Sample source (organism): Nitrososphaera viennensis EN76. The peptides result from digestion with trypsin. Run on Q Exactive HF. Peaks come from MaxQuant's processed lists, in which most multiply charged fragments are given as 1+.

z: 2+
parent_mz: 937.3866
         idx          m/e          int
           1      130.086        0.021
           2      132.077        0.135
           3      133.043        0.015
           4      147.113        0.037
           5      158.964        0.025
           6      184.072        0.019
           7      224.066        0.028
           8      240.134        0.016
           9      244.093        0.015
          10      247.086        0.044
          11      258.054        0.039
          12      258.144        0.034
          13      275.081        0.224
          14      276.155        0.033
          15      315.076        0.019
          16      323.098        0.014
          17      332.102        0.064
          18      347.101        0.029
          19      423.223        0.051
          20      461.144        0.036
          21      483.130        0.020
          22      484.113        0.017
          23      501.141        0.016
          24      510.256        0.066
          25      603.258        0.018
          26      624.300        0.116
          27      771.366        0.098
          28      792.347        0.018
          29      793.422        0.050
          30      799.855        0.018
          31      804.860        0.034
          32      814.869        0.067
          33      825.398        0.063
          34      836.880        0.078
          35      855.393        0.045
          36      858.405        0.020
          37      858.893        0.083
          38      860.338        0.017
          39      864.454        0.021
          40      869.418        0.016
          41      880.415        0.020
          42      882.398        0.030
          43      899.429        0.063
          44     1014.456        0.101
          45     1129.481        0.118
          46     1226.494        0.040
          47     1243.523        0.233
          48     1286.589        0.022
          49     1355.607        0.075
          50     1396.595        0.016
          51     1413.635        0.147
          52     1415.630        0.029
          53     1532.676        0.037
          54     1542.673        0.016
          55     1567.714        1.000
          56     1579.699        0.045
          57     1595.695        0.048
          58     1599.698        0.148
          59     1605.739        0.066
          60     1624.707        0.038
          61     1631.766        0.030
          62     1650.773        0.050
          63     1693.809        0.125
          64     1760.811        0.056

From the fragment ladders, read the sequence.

Neutral mass 1872.759 Da (precursor m/z 937.3866, 2+).

y series, C-terminal end first, starting from the mass of water plus a proton (19.018):
y1 147.113: +128.095 = K
y2 276.155: +129.042 = E
y3 423.223: +147.068 = F
y4 510.256: +87.033 = S
y5 624.300: +114.044 = N
y6 771.366: +147.066 = F
y7 899.429: +128.063 = Q
y8 1014.456: +115.027 = D
y9 1129.481: +115.025 = D
y10 1243.523: +114.042 = N
y12 1413.635: +170.112 = tentatively A + V, or G + L/I, order unknown
y13 1542.673: +129.038 = E
y14 1599.698: +57.025 = G
Gap between the last y ion and the whole peptide (MH+): 274.07 = tentatively C(+57.02) + N, order unknown

With a proton (1.007) as the starting point, the b ladder from the N-terminus reads:
b2 275.081: +274.074 = tentatively C(+57.02) + N, order unknown
b3 332.102: +57.021 = G
b4 461.144: +129.042 = E

Combined: <274.074>GE<170.112>NDDQFNSFEK. These steps give only the mass of each gap.

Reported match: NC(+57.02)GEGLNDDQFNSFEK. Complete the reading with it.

274.074: NC(+57.02), 274.074 by calculation
170.112: GL, 170.106 by calculation
Its calculated mass is 1872.758 Da, and the precursor gives 1872.759.

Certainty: very high, 99%
Matched peaks: 147.113: y1, 276.155: y2, 423.223: y3, 510.256: y4, 624.300: y5, 771.366: y6, 899.429: y7, 1014.456: y8, 1129.481: y9, 1243.523: y10, 1413.635: y12, 1542.673: y13, 1599.698: y14, 275.081: b2, 332.102: b3, 461.144: b4, 130.086: y1-NH3, 258.144: y2-H2O, 882.398: y7-NH3, 1226.494: y10-NH3, 1396.595: y12-NH3, 258.054: b2-NH3, 315.076: b3-NH3, 501.141: b5-NH3, 247.086: a2, 244.093: internal DQ, 347.101: internal C(+57.02)GE, 133.043: immonium C(cam)